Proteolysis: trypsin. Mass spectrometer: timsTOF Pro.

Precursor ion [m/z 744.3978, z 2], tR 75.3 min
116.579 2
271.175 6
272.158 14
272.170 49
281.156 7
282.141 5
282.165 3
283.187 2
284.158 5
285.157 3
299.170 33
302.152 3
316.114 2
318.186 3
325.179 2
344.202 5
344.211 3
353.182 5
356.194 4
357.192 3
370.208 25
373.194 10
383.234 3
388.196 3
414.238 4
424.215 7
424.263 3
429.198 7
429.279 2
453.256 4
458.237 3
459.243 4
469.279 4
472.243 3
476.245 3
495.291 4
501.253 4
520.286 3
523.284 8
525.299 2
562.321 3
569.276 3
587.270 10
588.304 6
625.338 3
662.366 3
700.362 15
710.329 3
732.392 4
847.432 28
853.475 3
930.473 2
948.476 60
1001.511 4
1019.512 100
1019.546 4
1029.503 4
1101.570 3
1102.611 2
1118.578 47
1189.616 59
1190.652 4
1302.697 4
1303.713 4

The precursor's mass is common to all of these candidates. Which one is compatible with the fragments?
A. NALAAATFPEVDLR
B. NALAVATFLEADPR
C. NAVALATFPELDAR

B fits best. Matches among the b and y ions: 5 for A, 14 for B and 9 for C.

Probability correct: 0.99
Peak annotations: 271.175 [a3], 272.158 [VAT internal], 272.170 [y2], 281.156 [b3-H2O], 282.141 [b3-NH3], 299.170 [b3], 316.114 [EAD internal], 353.182 [b4-NH3], 370.208 [b4], 424.215 [y7(2+)], 429.198 [LEAD internal], 458.237 [y4], 469.279 [b5], 501.253 [y9-H2O(2+)], 523.284 [b6-NH3], 587.270 [y5], 700.362 [y6], 847.432 [y7], 930.473 [y8-H2O], 948.476 [y8], 1001.511 [y9-H2O], 1019.512 [y9], 1101.570 [y10-NH3], 1118.578 [y10], 1189.616 [y11], 1302.697 [y12]